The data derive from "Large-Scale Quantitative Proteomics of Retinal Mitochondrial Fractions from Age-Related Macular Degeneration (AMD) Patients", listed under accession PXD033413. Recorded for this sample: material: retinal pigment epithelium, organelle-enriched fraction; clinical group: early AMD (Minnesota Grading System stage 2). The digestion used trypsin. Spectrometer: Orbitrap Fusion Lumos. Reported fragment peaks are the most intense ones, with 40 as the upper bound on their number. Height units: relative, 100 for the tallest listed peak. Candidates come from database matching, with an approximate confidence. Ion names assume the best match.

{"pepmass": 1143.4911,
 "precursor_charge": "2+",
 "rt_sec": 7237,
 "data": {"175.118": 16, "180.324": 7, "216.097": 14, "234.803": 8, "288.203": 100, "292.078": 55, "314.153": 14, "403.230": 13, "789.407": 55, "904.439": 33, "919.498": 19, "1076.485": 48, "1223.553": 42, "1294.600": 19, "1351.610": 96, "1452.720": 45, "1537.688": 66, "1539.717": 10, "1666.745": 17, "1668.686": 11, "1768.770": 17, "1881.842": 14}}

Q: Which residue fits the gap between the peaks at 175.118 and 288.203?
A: It works out to 113.085, which fits leucine or isoleucine (L/I) (residue mass 113.084).

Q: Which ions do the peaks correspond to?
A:
- 175.118: y1
- 216.097: internal NT
- 288.203: y2
- 292.078: b2
- 403.230: y3
- 789.407: y7
- 904.439: y8
- 1076.485: y10
- 1223.553: y11
- 1294.600: y12
- 1351.610: y13
- 1537.688: y14
- 1666.745: y15
- 1881.842: y17

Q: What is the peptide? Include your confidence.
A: MC[Carbamidomethyl]INTEWGAFGDDGSLEDIR, probability 99%

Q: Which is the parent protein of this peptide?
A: Hexokinase-1 (HK1, P19367), residues 255 to 274.